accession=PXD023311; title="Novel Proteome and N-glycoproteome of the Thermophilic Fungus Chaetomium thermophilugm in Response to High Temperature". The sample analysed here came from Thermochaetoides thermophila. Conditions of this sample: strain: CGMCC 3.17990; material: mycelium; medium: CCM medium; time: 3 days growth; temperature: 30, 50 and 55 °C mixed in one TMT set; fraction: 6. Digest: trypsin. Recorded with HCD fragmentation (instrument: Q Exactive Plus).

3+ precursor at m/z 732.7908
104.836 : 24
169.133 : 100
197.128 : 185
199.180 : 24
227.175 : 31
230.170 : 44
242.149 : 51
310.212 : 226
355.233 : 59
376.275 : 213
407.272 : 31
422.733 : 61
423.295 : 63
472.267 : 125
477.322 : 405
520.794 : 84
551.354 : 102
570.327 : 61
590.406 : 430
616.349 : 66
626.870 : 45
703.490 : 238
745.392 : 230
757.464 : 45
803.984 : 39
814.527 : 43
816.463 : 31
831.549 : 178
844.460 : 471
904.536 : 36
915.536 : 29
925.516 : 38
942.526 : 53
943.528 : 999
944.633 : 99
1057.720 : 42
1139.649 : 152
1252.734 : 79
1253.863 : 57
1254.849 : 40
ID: [TMT6plex]-VATN[Deamidated]EVVPVLLQLLTK[TMT6plex] (prob. 95%)
Theoretical neutral mass: 2195.3547 Da
Mass error: -1.9 ppm
Matched intensity: 87%
Bond coverage: 11 of 15
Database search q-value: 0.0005
Source protein: Importin-95 (CTHT_0012280, G0S143)
Protein's organism: Chaetomium thermophilum
Measured neutral mass: 2195.351 Da
Order taken from the database: V1-N4, P8-V9
Fragment annotation: b7 at 943.528; b6 at 844.460; y3 at 590.406; y2 at 477.322; y4 at 703.490; b5 at 745.392; internal-PVL at 310.212; y1 at 376.275; internal-VP at 197.128; y5 at 831.549; b9 at 1139.649; internal-PVLLQ at 551.354; internal-VP-CO at 169.133; y6 at 944.633; b10 at 1252.734; b4 at 616.349; internal-PVLL at 423.295; internal-LLQ at 355.233; internal-LQ at 242.149; tag ion at 230.170; y5-NH3 at 814.527; y7 at 1057.720; b7-H2O at 925.516; y5-H2O²⁺ at 407.272; a6 at 816.463; internal-LL at 227.175; a7 at 915.536; internal-LL-CO at 199.180